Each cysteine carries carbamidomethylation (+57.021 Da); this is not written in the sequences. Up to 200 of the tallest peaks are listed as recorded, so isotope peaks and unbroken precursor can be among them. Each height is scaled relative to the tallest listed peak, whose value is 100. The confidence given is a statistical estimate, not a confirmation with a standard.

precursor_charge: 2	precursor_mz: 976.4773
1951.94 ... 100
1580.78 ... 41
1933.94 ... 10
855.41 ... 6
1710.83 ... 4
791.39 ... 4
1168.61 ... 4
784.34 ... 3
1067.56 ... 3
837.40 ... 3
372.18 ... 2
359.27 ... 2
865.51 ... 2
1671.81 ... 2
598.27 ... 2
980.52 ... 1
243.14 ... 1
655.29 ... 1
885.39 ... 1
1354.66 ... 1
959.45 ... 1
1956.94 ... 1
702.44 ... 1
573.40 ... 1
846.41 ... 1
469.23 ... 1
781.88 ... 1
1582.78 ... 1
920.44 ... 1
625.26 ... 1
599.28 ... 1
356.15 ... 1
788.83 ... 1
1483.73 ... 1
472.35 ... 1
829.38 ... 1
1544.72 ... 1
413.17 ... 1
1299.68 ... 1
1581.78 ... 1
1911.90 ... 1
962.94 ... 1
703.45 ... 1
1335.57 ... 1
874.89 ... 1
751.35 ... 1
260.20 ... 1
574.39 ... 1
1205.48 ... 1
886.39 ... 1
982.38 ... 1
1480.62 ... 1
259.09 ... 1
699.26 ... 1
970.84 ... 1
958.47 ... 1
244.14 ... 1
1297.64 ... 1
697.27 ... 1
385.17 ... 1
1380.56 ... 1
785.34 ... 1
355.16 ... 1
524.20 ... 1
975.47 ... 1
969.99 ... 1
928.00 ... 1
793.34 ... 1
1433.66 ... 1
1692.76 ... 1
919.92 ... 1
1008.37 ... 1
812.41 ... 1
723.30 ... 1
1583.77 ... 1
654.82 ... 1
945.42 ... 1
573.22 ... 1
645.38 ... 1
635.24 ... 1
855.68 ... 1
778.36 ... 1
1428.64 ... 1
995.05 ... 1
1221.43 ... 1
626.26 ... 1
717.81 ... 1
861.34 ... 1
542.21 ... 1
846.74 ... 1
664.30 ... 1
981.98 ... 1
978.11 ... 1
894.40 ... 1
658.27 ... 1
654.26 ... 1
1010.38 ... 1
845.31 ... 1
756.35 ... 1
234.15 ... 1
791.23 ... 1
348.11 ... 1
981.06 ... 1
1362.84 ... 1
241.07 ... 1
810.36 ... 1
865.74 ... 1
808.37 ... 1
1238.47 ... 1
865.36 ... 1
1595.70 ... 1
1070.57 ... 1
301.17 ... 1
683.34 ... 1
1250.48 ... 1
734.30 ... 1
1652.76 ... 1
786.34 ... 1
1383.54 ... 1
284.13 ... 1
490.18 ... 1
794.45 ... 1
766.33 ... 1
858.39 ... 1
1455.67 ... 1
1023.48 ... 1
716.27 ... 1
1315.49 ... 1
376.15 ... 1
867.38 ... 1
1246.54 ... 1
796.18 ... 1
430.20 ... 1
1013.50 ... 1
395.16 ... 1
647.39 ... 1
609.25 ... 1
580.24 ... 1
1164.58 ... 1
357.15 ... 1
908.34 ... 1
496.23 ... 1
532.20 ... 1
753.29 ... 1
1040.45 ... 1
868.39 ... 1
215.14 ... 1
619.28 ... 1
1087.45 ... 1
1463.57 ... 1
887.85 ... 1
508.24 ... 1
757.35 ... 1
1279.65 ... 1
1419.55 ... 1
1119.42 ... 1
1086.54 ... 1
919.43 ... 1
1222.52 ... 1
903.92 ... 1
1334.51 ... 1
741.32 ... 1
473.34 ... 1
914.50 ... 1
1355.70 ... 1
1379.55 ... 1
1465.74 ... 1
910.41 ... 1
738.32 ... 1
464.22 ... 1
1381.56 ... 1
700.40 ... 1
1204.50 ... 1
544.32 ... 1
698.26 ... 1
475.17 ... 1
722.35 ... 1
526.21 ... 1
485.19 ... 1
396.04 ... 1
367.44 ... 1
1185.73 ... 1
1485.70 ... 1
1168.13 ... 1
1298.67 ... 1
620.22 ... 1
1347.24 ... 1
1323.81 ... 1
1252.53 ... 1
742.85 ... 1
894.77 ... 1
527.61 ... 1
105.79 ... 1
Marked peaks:
* 260.20 = y2
* 359.27 = y3
* 472.35 = y4
* 573.40 = y5
* 702.44 = y6
* 865.51 = y7
* 980.52 = y8
* 1067.56 = y9
* 1168.61 = y10
* 1297.64 = y11
* 1354.66 = y12
* 1483.73 = y13
* 1580.78 = y14
* 855.41 = y15++
* 919.92 = y16++
* 243.14 = b2
* 372.18 = b3
* 469.23 = b4
* 598.27 = b5
* 655.29 = b6
* 784.34 = b7
* 885.39 = b8
* 1087.45 = b10
* 1379.55 = b12
* 1480.62 = b13
* 1692.76 = b15
* 1279.65 = y11-H2O
* 781.88 = y14-H2O++
* 846.41 = y15-H2O++
* 766.33 = b7-H2O
* 867.38 = b8-H2O
* 215.14 = a2
* 1951.94 = precursor
* 356.15 = internal EEP
* 485.19 = internal EEPE
* 244.14 = b2 isotope
* 357.15 = internal EEP isotope
* 599.28 = b5 isotope
* 703.45 = y6 isotope
* 785.34 = b7 isotope
* 786.34 = b7 2nd isotope
* 868.39 = b8-H2O isotope
* 886.39 = b8 isotope
* 1581.78 = y14 isotope
* 1582.78 = y14 2nd isotope
Sequence: LEEPEGETSDYETIVIK
Reliability: 99%
Lower-ranked matches: none
Modified residues: none; Chemical formula: C85H134N18O34; Matched intensity: 75%; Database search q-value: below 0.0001; Neutral mass: 1950.940 Da

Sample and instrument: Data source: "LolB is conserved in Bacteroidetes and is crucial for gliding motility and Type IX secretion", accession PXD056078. The sample under study is from Flavobacterium johnsoniae. The proteins were cleaved with trypsin. What were the spectra measured on? timsTOF Pro.